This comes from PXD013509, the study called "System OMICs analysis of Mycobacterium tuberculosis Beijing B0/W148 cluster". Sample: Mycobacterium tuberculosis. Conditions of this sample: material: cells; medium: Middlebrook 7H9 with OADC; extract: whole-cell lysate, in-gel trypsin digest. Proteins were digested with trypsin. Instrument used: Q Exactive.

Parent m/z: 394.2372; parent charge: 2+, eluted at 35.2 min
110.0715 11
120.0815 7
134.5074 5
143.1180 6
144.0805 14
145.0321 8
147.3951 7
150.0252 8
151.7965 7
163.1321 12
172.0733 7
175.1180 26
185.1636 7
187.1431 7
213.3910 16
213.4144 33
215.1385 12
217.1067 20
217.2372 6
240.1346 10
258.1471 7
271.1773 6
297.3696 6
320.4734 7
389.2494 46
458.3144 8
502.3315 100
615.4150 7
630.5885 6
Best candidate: DGIITLR (high)
Formula: C34H62N10O11
Protein: Serine/threonine-protein kinase PknB (pknB, P9WI81)
Residues: 617-623
Neutral mass: 786.460 Da
Peak annotations:
y1: 175.12
y3: 389.25
y4: 502.33
y5: 615.42
y2-NH3: 271.18
a3: 258.15
int. IT-CO: 187.14
int. IT: 215.14